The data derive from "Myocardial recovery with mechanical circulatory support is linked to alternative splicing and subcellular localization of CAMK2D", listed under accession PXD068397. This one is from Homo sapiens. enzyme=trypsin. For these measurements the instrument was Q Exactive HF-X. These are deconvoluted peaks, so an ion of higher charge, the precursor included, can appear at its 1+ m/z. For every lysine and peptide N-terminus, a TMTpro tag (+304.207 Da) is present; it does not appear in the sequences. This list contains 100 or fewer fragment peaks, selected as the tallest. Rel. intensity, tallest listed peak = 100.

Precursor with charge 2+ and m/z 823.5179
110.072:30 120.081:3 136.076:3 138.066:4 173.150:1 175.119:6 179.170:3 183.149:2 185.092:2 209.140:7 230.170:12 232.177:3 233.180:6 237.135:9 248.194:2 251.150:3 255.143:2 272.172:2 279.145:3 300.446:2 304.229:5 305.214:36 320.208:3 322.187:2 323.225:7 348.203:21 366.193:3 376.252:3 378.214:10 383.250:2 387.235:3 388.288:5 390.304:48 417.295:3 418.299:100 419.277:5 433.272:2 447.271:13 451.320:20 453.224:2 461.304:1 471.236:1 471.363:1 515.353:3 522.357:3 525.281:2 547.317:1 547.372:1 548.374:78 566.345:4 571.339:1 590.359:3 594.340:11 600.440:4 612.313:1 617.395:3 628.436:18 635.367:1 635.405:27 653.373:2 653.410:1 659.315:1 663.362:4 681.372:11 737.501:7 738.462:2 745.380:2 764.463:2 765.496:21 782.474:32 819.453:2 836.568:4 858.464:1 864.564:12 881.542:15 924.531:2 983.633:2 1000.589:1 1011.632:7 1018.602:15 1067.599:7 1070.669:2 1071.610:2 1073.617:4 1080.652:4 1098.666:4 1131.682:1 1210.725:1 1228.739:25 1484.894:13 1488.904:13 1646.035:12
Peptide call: IPLHVFSPK
Posterior probability: 0.99
Other candidates: -
Calculated mass: 1645.0212 Da
Precursor mass error: +0.0 ppm
Explained intensity: 78%
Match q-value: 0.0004
Residues whose order the peaks leave open: none
Marked peaks: 451.320 is y1, 548.374 is y2, 635.405 is y3, 782.474 is y4, 881.542 is y5, 1018.602 is y6, 1131.682 is y7, 566.345 is y7 2+, 1228.739 is y8, 418.299 is b1, 515.353 is b2, 628.436 is b3, 765.496 is b4, 383.250 is b4 2+, 864.564 is b5, 1011.632 is b6, 1098.666 is b7, 617.395 is y3-H2O, 764.463 is y4-H2O, 1000.589 is y6-H2O, 1210.725 is y8-H2O, 1080.652 is b7-H2O, 390.304 is a1, 600.440 is a3, 737.501 is a4, 836.568 is a5, 983.633 is a6, 1070.669 is a7, 1646.035 is precursor, 185.092 is internal SP, 209.140 is internal HV-CO, 237.135 is internal HV, 251.150 is internal LH, 348.203 is internal PLH, 447.271 is internal PLHV, 471.236 is internal HVFS, 594.340 is internal PLHVF, 681.372 is internal PLHVFS, 110.072 is H immonium, 120.081 is F immonium, 305.214 is cleaved tag